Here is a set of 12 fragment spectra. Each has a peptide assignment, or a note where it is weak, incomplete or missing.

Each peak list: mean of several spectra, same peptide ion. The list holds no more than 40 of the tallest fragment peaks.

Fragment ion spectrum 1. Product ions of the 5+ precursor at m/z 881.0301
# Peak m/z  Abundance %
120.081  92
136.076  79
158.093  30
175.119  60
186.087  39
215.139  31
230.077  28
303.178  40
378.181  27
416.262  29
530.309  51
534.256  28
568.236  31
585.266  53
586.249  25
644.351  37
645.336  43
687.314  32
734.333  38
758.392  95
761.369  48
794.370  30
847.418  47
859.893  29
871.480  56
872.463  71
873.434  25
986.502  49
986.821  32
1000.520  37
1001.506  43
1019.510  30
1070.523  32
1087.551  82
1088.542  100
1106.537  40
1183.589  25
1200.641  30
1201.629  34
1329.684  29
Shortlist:
1. NDPPM[Oxidation]EAAGFTAQVIILNHPGQISAGYAPVLDC[Carbamidomethyl]HTAHIAC[Carbamidomethyl]K: 60%
Peak annotations:
* 378.181 = y3
* 761.369 = y13(2+)
* 1106.537 = y20(2+)
* 230.077 = b2
* 120.081 = imm F
* 136.076 = imm Y

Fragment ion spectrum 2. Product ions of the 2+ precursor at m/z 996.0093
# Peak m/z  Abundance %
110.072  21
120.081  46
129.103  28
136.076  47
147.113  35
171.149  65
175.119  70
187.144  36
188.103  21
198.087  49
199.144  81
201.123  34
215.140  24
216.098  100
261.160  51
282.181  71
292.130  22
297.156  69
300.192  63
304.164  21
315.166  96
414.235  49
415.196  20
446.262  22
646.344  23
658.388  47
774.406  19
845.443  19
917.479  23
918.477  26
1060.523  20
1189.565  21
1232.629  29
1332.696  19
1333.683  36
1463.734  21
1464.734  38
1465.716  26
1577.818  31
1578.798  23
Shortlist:
1. NTVVIMTSN[Deamidated]LGSDLIQER: 99%
Explained intensity: 70%; Backbone bonds with an ion: 9 of 17; Organism: Escherichia coli; Stretches of unproven order: N1-T2, M6-T7, S8-L10, G11-D13, L14-Q16
Peak annotations:
* 175.119 = y1
* 304.164 = y2
* 658.388 = y5
* 917.479 = y8
* 1232.629 = y11
* 1464.734 = y13
* 1577.818 = y14
* 216.098 = b2
* 315.166 = b3
* 414.235 = b4
* 1333.683 = b13
* 415.196 = y3-NH3
* 198.087 = b2-H2O
* 297.156 = b3-H2O
* 188.103 = a2
* 171.149 = int(VV-CO)
* 199.144 = int(VV)
* 201.123 = int(TV)
* 282.181 = int(TVV-H2O)
* 300.192 = int(TVV)
* 918.477 = y8 M+1
* 1465.716 = y13 M+1
* 1578.798 = y14 M+1

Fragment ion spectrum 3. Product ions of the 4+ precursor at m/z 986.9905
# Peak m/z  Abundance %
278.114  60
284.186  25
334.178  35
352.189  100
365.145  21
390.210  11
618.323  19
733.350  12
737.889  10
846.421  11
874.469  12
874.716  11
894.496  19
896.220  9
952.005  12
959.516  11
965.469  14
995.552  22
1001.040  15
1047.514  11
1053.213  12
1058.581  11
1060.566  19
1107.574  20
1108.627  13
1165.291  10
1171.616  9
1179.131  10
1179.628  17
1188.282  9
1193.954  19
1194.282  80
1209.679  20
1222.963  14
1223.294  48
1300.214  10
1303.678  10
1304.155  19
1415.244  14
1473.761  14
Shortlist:
1. NYSPYYNTIDDLKDQIVDLTVGNN[Deamidated]KTLLDIDNTR: 75%
2. NYSPYYNTIDDLKDQIVDLTVGN[Deamidated]NKTLLDIDNTR: 20%
Positional isomers that this scan does not fully resolve.
Peak annotations (best match):
* 390.210 = y3
* 618.323 = y5
* 733.350 = y6
* 846.421 = y7
* 959.516 = y8
* 1060.566 = y9
* 1303.678 = y11
* 737.889 = y13(2+)
* 894.496 = y16(2+)
* 952.005 = y17(2+)
* 1179.628 = y21(2+)
* 1300.214 = y23(2+)
* 1415.244 = y25(2+)
* 1053.213 = y28(3+)
* 1107.574 = y29(3+)
* 1194.282 = y31(3+)
* 1223.294 = y32(3+)
* 278.114 = b2
* 365.145 = b3
* 1171.616 = y10-NH3

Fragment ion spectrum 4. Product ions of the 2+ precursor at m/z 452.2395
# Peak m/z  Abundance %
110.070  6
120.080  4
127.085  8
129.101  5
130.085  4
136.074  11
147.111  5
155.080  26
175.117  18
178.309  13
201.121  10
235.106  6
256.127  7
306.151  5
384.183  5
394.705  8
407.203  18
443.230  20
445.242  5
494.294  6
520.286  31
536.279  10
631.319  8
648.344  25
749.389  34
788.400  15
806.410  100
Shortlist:
1. PGTQLTMR: 99%
Explained intensity: 78%; Backbone bonds with an ion: 6 of 7; Organism: Escherichia coli; Stretches of unproven order: T6-M7
Peak annotations:
* 175.117 = y1
* 407.203 = y3
* 520.286 = y4
* 648.344 = y5
* 749.389 = y6
* 806.410 = y7
* 155.080 = b2
* 256.127 = b3
* 384.183 = b4
* 631.319 = y5-NH3
* 788.400 = y7-H2O
* 394.705 = y7-H2O(2+)
* 127.085 = a2
* 443.230 = p-H2O(2+)

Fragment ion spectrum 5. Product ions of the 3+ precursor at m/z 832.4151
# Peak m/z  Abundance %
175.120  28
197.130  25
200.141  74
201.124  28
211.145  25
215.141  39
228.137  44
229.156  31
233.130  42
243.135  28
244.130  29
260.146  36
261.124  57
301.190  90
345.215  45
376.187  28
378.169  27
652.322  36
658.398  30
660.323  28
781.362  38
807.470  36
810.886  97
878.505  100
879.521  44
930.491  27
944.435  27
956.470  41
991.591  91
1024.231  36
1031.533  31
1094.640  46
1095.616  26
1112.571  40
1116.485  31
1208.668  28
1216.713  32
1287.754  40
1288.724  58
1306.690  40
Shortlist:
1. MVHNGIEYGDM[Oxidation]QLIAEAYALLK: 90%
Explained intensity: 27%; Backbone bonds with an ion: 7 of 21; Stretches of unproven order: M1-I6, G9-D10, M11-L13, E16-K22
Peak annotations:
* 807.470 = y7
* 878.505 = y8
* 991.591 = y9
* 652.322 = b6
* 781.362 = b7
* 944.435 = b8
* 1116.485 = b10
* 261.124 = b5-H2O(2+)
* 879.521 = y8 M+1

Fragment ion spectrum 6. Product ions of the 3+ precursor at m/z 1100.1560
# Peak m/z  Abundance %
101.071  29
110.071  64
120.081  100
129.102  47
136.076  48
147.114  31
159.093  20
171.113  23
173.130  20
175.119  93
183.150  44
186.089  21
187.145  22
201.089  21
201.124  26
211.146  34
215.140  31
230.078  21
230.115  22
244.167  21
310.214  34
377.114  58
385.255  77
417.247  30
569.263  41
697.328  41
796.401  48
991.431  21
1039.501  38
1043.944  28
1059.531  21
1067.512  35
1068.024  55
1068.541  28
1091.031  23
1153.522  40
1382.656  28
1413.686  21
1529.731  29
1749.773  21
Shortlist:
1. NDM[Oxidation]VEYFGEHLDGFVFTQNGWVQSYGSR: 90%
Explained intensity: 51%; Backbone bonds with an ion: 10 of 27; Organism: Escherichia coli; Stretches of unproven order: N1-D2, V4-V15, T17-Q18, G20-W21, S24-S27
Peak annotations:
* 175.119 = y1
* 569.263 = y5
* 697.328 = y6
* 796.401 = y7
* 1039.501 = y9
* 1153.522 = y10
* 1382.656 = y12
* 1529.731 = y13
* 230.078 = b2
* 377.114 = b3
* 1091.031 = y19-NH3(2+)
* 230.115 = int(TQ)
* 101.071 = imm Q
* 110.071 = imm H
* 120.081 = imm F
* 136.076 = imm Y
* 159.093 = imm W

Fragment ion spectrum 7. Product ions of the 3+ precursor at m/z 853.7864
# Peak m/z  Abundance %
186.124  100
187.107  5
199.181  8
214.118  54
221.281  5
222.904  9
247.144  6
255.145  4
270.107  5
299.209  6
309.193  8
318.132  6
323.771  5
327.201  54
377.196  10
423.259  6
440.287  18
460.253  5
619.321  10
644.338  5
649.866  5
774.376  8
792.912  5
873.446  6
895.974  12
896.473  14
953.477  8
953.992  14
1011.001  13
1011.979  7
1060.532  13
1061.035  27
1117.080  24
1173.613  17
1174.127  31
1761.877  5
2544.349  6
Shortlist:
1. NVLLVDDSIVRGTTSEQIIEMAR: 90%
Explained intensity: 82%; Backbone bonds with an ion: 8 of 22; Organism: Escherichia coli; Stretches of unproven order: N1-V2, S8-I18, I19-E20, M21-R23
Peak annotations:
* 377.196 = y3
* 619.321 = y5
* 895.974 = y16(2+)
* 953.477 = y17(2+)
* 1011.001 = y18(2+)
* 1060.532 = y19(2+)
* 1117.080 = y20(2+)
* 1173.613 = y21(2+)
* 214.118 = b2
* 327.201 = b3
* 440.287 = b4
* 309.193 = b3-H2O
* 423.259 = b4-NH3
* 186.124 = a2
* 299.209 = a3
* 318.132 = int(TSE)
* 896.473 = y16(2+) M+1
* 953.992 = y17(2+) M+1
* 1061.035 = y19(2+) M+1
* 1174.127 = y21(2+) M+1

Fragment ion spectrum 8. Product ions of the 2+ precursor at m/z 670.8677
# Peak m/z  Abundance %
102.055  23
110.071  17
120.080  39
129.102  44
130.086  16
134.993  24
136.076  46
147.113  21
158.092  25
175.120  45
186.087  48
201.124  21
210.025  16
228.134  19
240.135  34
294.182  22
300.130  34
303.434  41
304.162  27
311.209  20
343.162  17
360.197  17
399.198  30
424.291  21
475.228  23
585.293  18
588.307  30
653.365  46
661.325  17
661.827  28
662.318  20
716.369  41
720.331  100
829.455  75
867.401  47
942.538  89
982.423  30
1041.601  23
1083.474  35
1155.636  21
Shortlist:
1. NANVLLQIDNAR: 99%
Explained intensity: 39%; Backbone bonds with an ion: 9 of 11; Stretches of unproven order: N1-A2, N10-A11
Peak annotations:
* 175.120 = y1
* 360.197 = y3
* 475.228 = y4
* 588.307 = y5
* 716.369 = y6
* 829.455 = y7
* 942.538 = y8
* 1041.601 = y9
* 1155.636 = y10
* 186.087 = b2
* 300.130 = b3
* 399.198 = b4
* 158.092 = a2
* 343.162 = int(IDN)

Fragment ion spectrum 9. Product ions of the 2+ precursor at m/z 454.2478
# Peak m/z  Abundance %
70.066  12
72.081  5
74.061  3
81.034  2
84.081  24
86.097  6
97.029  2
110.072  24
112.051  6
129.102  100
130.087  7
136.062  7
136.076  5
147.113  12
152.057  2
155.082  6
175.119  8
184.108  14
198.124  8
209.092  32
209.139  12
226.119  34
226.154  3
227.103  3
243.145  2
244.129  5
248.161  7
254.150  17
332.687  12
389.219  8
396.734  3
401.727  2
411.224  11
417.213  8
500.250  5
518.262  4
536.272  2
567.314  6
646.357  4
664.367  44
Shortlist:
1. N[Deamidated]KPGVYTK: 99%
Explained intensity: 68%; Backbone bonds with an ion: 6 of 7; Stretches of unproven order: G4-V5
Peak annotations:
* 147.113 = y1
* 248.161 = y2
* 411.224 = y3
* 567.314 = y5
* 664.367 = y6
* 332.687 = y6(2+)
* 396.734 = y7(2+)
* 244.129 = b2
* 129.102 = y1-H2O
* 130.087 = y1-NH3
* 646.357 = y6-H2O
* 226.119 = b2-H2O
* 227.103 = b2-NH3
* 254.150 = int(PGV)
* 417.213 = int(PGVY)
* 518.262 = int(PGVYT)
* 70.066 = imm P
* 72.081 = imm V
* 74.061 = imm T
* 84.081 = imm K-NH3
* 136.076 = imm Y

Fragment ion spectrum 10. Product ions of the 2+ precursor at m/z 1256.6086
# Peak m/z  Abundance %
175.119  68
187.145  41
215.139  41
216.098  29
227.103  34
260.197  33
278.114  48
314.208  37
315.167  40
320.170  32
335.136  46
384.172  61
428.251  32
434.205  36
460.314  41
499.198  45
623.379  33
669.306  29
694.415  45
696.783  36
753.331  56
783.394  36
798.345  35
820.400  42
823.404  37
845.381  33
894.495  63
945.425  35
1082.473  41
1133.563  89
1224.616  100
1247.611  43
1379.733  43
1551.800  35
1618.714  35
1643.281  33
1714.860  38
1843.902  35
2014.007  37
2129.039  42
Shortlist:
1. M[Oxidation]VHN[Deamidated]GIEYGDMQLIAEAYSLLK: 99%
Explained intensity: 62%; Backbone bonds with an ion: 14 of 21; Organism: Escherichia coli; Stretches of unproven order: M1-V2, G5-I6, G9-Q12, S19-L20, L21-K22
Peak annotations:
* 260.197 = y2
* 460.314 = y4
* 623.379 = y5
* 694.415 = y6
* 894.495 = y8
* 1551.800 = y14
* 1714.860 = y15
* 1843.902 = y16
* 2014.007 = y18
* 2129.039 = y19
* 1133.563 = y20(2+)
* 384.172 = b3
* 499.198 = b4
* 669.306 = b6
* 798.345 = b7
* 696.783 = b12(2+)
* 753.331 = b13(2+)
* 1618.714 = b14
* 845.381 = b15(2+)
* 945.425 = b17(2+)
* 320.170 = b3-CH4SO
* 1224.616 = p-CH4SO(2+)
* 1247.611 = p-H2O(2+)
* 314.208 = int(SLL)

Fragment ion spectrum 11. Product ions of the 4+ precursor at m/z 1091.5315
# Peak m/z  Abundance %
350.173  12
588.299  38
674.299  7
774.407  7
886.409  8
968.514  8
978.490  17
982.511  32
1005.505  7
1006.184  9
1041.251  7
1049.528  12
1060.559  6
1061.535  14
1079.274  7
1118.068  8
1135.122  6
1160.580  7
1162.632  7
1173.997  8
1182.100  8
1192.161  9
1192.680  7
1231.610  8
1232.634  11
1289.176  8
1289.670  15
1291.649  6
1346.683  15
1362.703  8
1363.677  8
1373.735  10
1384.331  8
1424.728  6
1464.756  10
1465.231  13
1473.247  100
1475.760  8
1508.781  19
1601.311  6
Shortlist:
1. NVSTGDVNVEM[Oxidation]NAAPGVDLTQLLNNMRSQYEQLAEQNRK: 90%
Explained intensity: 56%; Backbone bonds with an ion: 11 of 38; Stretches of unproven order: N1-V9, E10-M11, N12-A13, G16-V17, L23-K39
Peak annotations:
* 1061.535 = y17(2+)
* 1118.068 = y18(2+)
* 1182.100 = y19(2+)
* 1232.634 = y20(2+)
* 1289.176 = y21(2+)
* 1346.683 = y22(2+)
* 1424.728 = y24(2+)
* 1473.247 = y25(2+)
* 982.511 = y25(3+)
* 1508.781 = y26(2+)
* 1006.184 = y26(3+)
* 1601.311 = y28(2+)
* 886.409 = b9
* 968.514 = y8-H2O
* 1475.760 = y12-H2O
* 1464.756 = y25-NH3(2+)
* 1289.670 = y21(2+) M+1

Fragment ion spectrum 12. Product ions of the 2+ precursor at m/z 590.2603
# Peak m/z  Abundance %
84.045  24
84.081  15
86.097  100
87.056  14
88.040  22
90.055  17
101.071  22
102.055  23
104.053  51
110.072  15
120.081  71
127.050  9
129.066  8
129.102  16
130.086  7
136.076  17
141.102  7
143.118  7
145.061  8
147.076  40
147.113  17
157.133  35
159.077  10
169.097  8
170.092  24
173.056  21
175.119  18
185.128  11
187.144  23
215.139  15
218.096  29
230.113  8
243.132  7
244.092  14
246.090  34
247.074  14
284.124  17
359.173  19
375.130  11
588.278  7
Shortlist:
1. NMITGAAQMDGA: 90%
Explained intensity: 61%; Backbone bonds with an ion: 5 of 11; Stretches of unproven order: N1-M2, T4-A6, A7-D10
Peak annotations:
* 90.055 = y1
* 147.076 = y2
* 246.090 = b2
* 359.173 = b3
* 588.278 = b6
* 129.066 = y2-H2O
* 244.092 = y3-H2O
* 375.130 = y4-H2O
* 87.056 = a1
* 218.096 = a2
* 145.061 = int(DG-CO)
* 159.077 = int(TG)
* 173.056 = int(DG)
* 187.144 = int(IT-CO)
* 215.139 = int(IT)
* 230.113 = int(TGA)
* 247.074 = int(MD)
* 84.045 = imm Q-NH3
* 86.097 = imm L/I
* 88.040 = imm D
* 101.071 = imm Q
* 104.053 = imm M

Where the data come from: Sampled organism(s): Escherichia coli. Fragmented by HCD.